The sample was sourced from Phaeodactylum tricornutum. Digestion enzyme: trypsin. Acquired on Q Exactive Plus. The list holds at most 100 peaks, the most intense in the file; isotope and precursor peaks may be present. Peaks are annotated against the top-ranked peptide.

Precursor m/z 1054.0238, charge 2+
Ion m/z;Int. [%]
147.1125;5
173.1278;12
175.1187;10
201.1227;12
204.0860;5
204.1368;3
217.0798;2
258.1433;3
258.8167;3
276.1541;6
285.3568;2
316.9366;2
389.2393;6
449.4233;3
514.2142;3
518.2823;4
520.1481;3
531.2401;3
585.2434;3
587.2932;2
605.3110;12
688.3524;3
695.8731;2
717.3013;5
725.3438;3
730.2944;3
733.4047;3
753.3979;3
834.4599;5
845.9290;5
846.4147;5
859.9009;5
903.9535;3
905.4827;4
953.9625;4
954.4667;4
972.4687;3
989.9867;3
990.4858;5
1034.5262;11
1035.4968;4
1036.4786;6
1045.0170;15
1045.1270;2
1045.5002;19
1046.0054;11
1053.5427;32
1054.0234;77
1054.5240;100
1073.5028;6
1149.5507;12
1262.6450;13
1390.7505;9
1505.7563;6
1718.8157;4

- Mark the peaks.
  147.1125 y1 +K
276.1541 y2 +E
389.2393 y3 +I
518.2823 y4 +E
605.3110 y5 +S
733.4047 y6 +K
834.4599 y7 +T
905.4827 y8 +A
1034.5262 y9 +E
1149.5507 y10 +D
1262.6450 y11 +L
1390.7505 y12 +K
695.8731 y12 2+
1505.7563 y13 +D
753.3979 y13 2+
845.9290 y15 2+ +NA
953.9625 y17 2+ +TD
201.1227 b2 +SL
531.2401 b5 +TDN
717.3013 b7 +AD
1073.5028 b10 +KLD
1718.8157 b16
859.9009 b16 2+
258.1433 y2-H2O
587.2932 y5-H2O
514.2142 b5-NH3
585.2434 b6-NH3
972.4687 b18-NH3 2+
173.1278 a2
1045.0170 parent-H2O 2+
1045.5002 parent-NH3 2+
1054.0234 parent 2+
217.0798 internal TD
954.4667 y17 2+ M+1
1046.0054 parent-NH3 2+ M+1
1054.5240 parent 2+ M+1

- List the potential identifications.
  SLTDNADKLDEATKSEIEK
Estimated confidence: 99%
Competing matches: nothing close